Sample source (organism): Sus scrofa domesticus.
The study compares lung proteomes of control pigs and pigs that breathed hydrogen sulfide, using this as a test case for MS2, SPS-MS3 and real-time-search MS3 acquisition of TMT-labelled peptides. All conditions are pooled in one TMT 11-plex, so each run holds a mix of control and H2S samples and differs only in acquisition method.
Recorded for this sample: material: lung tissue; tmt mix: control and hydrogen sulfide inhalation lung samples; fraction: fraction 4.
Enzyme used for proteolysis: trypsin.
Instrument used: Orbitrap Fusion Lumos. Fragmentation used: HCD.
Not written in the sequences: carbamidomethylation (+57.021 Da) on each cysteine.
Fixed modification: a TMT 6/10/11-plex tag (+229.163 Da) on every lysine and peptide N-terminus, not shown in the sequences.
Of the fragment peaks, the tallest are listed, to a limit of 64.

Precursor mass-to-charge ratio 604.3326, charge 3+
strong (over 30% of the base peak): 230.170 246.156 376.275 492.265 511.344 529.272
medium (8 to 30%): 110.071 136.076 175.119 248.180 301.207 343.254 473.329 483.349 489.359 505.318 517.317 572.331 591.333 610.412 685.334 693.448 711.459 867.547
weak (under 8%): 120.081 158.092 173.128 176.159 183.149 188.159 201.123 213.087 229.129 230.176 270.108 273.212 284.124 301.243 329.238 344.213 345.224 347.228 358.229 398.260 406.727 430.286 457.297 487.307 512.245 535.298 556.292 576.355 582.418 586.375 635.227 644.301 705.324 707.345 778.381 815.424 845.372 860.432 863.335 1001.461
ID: APIVTVGVNSDPADAR (firm)
Molecular formula: C75[13C]4H132N21[15N]O26
Precursor mass error: -1.5 ppm
Matched intensity: 51%
Residues the ladder does not order: N9-S10, P12-D14
Fragment matches:
- y1-NH3, 158.092
- y1, 175.119
- y2-NH3, 229.129
- cleaved tag, 230.170
- y2, 246.156
- a1, 273.212
- int DPA, 284.124
- b1, 301.207
- b2, 398.260
- a3, 483.349
- b3, 511.344
- y5-NH3, 512.245
- y5, 529.272
- a4, 582.418
- b4, 610.412
- y6, 644.301
- b5-H2O, 693.448
- b5, 711.459
- y8, 845.372
- b7, 867.547
- y10, 1001.461